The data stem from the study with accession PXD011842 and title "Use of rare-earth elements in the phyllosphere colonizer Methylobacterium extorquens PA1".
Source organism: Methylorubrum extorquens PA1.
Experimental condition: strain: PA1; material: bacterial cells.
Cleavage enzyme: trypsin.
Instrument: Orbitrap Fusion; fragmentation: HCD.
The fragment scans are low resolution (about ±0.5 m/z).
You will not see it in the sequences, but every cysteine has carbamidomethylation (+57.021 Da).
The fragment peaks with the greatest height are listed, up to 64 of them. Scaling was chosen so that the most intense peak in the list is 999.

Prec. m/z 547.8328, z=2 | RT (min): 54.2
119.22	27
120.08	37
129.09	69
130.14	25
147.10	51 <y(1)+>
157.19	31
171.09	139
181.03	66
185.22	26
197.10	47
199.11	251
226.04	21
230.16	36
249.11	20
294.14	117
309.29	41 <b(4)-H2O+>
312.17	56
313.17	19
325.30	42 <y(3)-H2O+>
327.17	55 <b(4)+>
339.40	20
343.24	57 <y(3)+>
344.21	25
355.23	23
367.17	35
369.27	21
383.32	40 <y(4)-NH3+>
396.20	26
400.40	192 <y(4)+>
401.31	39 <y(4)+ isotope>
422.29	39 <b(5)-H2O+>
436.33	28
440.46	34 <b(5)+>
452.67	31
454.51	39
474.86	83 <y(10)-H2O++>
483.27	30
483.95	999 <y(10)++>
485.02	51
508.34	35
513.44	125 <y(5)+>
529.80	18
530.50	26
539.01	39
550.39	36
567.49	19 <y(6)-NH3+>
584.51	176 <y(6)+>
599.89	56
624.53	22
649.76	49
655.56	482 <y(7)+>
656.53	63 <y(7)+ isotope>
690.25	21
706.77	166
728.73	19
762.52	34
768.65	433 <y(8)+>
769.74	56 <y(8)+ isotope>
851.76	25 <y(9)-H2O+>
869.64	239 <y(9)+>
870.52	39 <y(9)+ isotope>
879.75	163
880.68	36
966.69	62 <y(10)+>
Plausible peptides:
- GAPTLAAIGPVK 0.99
Mods: none; Molecular formula: C50H87N13O14; Calculated monoisotopic mass: 1093.6495 Da; Precursor mass error: +1.4 ppm; Bond coverage: 9 of 11; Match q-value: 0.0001; Precursor neutral mass: 1093.651 Da